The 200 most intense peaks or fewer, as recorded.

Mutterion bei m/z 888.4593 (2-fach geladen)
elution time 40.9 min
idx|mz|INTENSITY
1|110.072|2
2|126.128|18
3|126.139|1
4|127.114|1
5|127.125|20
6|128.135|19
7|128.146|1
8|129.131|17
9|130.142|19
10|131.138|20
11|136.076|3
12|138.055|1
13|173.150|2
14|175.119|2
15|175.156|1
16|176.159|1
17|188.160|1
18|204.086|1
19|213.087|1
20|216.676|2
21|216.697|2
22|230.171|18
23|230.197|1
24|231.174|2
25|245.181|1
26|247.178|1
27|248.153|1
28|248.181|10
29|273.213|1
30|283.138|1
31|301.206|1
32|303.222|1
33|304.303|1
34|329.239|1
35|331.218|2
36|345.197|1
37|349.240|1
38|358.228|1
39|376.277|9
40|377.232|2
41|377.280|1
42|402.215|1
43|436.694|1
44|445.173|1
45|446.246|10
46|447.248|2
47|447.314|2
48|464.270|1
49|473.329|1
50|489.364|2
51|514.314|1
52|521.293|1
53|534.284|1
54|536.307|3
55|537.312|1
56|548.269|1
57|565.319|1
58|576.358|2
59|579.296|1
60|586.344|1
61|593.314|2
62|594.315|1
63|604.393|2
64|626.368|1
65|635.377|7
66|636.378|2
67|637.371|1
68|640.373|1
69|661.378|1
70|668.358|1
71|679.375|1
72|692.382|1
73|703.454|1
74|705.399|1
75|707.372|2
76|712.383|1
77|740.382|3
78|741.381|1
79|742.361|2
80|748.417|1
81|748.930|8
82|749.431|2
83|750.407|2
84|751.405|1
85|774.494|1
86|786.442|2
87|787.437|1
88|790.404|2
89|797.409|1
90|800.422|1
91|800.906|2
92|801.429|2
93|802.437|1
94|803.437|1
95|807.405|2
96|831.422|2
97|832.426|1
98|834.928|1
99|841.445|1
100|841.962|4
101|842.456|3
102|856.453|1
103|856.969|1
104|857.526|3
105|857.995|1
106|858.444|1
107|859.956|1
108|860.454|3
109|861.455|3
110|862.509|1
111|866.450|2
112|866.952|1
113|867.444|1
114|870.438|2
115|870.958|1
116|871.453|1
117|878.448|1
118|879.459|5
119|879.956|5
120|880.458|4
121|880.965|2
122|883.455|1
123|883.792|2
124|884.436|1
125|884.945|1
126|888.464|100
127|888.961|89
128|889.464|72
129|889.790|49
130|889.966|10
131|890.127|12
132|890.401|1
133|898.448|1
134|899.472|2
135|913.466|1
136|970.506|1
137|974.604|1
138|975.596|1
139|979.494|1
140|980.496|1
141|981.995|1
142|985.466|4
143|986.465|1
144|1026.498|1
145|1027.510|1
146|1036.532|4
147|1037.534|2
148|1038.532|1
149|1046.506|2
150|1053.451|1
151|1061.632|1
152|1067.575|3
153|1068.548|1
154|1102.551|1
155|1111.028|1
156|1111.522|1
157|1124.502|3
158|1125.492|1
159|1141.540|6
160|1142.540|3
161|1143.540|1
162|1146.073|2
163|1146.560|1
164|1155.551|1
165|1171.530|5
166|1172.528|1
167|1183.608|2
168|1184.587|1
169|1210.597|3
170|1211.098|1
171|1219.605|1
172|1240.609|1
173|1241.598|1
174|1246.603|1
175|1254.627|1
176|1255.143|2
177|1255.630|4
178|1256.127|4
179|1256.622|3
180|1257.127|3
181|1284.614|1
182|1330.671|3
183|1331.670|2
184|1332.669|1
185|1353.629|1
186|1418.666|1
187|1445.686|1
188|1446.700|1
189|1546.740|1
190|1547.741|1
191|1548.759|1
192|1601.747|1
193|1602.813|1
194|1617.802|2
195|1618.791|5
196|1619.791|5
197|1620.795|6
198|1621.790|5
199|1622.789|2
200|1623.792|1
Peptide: (+229.16)-TN(+0.98)FFGTQDVC(+57.02)K(+229.16)
Estimated confidence: confident, 99%
Formula: C73[13C]8H124N16[15N]2O24S
Theoretical neutral mass: 1774.8966 Da
Precursor mass error: +4.2 ppm
Intensity explained: 30%
Bond coverage: 10 of 10
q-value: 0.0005
Observed mass: 1774.904 Da
Order taken from the database: none
Marked peaks:
| m/z | ion |
|---|---|
| 126.128 | reporter |
| 127.125 | reporter |
| 128.135 | reporter |
| 129.131 | reporter |
| 130.142 | reporter |
| 131.138 | reporter |
| 230.171 | tag ion |
| 231.174 | tag ion isotope |
| 303.222 | a1 |
| 331.218 | b1 |
| 376.277 | y1 |
| 377.280 | y1 isotope |
| 446.246 | b2 |
| 447.248 | b2 isotope |
| 536.307 | y2 |
| 537.312 | y2 isotope |
| 565.319 | a3 |
| 593.314 | b3 |
| 594.315 | b3 isotope |
| 635.377 | y3 |
| 636.378 | y3 isotope |
| 712.383 | a4 |
| 740.382 | b4 |
| 741.381 | b4 isotope |
| 750.407 | y4 |
| 751.405 | y4 isotope |
| 797.409 | b5 |
| 860.454 | y5-H2O |
| 861.455 | y5-H2O isotope |
| 879.459 | precursor-H2O 2+ |
| 879.956 | precursor-H2O 2+ isotope |
| 880.458 | precursor-H2O 2+ 2nd isotope |
| 880.965 | precursor-H2O 2+ 3rd isotope |
| 898.448 | b6 |
| 1036.532 | y7 |
| 1037.534 | y7 isotope |
| 1038.532 | y7 2nd isotope |
| 1124.502 | b8-NH3 |
| 1141.540 | b8 |
| 1142.540 | b8 isotope |
| 1143.540 | b8 2nd isotope |
| 1183.608 | y8 |
| 1240.609 | b9 |
| 1330.671 | y9 |
| 1331.670 | y9 isotope |
| 1332.669 | y9 2nd isotope |
| 1445.686 | y10 |
| 1446.700 | y10 isotope |

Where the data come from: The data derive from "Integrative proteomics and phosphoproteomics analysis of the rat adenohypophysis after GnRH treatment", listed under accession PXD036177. The sample comes from Rattus norvegicus. Digestion enzyme: trypsin. Fragmentation by HCD; spectra measured on Q Exactive HF.